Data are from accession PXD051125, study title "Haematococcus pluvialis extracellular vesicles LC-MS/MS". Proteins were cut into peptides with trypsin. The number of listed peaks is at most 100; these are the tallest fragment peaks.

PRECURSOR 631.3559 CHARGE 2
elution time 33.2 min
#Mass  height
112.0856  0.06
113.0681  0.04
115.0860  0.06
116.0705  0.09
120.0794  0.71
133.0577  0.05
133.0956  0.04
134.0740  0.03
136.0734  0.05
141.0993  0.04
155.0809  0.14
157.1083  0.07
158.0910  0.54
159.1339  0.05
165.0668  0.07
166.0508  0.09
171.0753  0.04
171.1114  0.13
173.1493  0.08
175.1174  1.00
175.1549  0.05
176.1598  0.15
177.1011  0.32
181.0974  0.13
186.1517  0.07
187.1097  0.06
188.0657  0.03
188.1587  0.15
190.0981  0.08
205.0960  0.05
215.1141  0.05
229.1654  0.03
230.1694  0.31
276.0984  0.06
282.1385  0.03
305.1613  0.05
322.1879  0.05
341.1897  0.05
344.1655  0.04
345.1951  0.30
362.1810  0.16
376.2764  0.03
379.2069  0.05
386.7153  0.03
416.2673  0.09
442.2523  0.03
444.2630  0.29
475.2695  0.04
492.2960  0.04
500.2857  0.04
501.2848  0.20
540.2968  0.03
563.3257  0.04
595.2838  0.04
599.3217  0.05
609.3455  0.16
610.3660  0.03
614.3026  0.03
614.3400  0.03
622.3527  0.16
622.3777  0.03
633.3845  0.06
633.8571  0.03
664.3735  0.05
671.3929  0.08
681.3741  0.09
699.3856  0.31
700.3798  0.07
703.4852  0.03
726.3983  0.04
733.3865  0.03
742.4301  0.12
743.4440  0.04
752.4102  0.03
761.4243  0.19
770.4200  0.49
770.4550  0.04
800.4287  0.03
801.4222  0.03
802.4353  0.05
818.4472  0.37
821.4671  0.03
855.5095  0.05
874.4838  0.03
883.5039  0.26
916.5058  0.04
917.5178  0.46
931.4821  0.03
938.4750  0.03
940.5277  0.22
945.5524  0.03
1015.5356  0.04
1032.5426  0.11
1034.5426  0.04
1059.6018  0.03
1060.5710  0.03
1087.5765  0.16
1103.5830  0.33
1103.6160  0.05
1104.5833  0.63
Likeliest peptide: [+229.1629]-DVGPTAIGFR, probability 0.99
PTMs: a TMT 6/10/11-plex tag on the N-terminus
Formula: C54[13C]4H93N14[15N]O16
Precursor error: -4.5 ppm
Explained intensity: 64%
Precursor neutral mass: 1260.697 Da
Fragment annotation: imm R-NH3 = 112.09, imm F = 120.08, int GP = 155.08, y1-H2O = 157.11, y1-NH3 = 158.09, int IG = 171.11, y1 = 175.12, int GF-CO = 177.10, int GF = 205.10, intact tag = 230.17, y2-NH3 = 305.16, y2 = 322.19, b1 = 345.20, y3-NH3 = 362.18, y3 = 379.21, a2 = 416.27, b2 = 444.26, y4-NH3 = 475.27, y4 = 492.30, b3 = 501.28, y5 = 563.33, precursor-H2O^2 = 622.35, y6 = 664.37, a5 = 671.39, b5-H2O = 681.37, b5 = 699.39, a6 = 742.43, b6-H2O = 752.41, y7 = 761.42, b6 = 770.42, y8-H2O = 800.43, y8-NH3 = 801.42, y8 = 818.45, a7 = 855.51, b7 = 883.50, y9 = 917.52, b8 = 940.53